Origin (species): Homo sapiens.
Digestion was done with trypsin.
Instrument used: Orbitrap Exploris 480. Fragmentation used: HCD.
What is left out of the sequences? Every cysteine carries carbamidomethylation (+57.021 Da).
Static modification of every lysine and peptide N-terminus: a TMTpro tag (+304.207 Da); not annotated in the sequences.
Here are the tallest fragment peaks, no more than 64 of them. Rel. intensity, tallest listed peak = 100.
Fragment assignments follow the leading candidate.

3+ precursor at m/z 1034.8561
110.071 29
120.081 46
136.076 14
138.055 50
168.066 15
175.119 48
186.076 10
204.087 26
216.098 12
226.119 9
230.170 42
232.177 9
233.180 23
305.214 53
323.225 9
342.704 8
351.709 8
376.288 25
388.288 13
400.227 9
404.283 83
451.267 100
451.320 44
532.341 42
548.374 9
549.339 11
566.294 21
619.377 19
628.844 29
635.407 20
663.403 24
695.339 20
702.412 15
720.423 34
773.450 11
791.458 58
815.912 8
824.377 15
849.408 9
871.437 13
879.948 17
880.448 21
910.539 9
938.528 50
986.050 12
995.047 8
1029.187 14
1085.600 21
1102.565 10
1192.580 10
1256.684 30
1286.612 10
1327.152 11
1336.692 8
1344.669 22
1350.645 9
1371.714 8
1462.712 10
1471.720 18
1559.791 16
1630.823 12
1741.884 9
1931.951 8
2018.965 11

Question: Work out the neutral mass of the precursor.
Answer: 3101.546 Da, which is the difference m/z − 1.00728 multiplied by 3.

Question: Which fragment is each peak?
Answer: 175.119 is y1; 451.267 is y3; 566.294 is y4; 695.339 is y5; 824.377 is y6; 1256.684 is y7; 628.844 is y7²⁺; 1371.714 is y8; 1559.791 is y10; 815.912 is y11²⁺; 879.948 is y12²⁺; 404.283 is b1; 532.341 is b2; 619.377 is b3; 720.423 is b4; 791.458 is b5; 938.528 is b6; 1085.600 is b7; 1344.669 is b10; 1630.823 is b13; 871.437 is y12-NH3²⁺; 702.412 is b4-H2O; 773.450 is b5-H2O; 376.288 is a1; 910.539 is a6; 1029.187 is precursor-NH3³⁺; 216.098 is internal QS; 120.081 is Imm-F; 136.076 is Imm-Y; 305.214 is intact tag; 880.448 is y12²⁺ iso1

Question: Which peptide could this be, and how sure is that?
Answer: VQSTAFFSGDQASTDKEEDYIR
Est. probability: 0.99

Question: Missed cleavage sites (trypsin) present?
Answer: Yes; the enzyme missed 1, after K16.

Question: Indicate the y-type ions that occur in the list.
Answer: y1, y3, y4, y5, y6, y7, y8, y10, y11 and y12.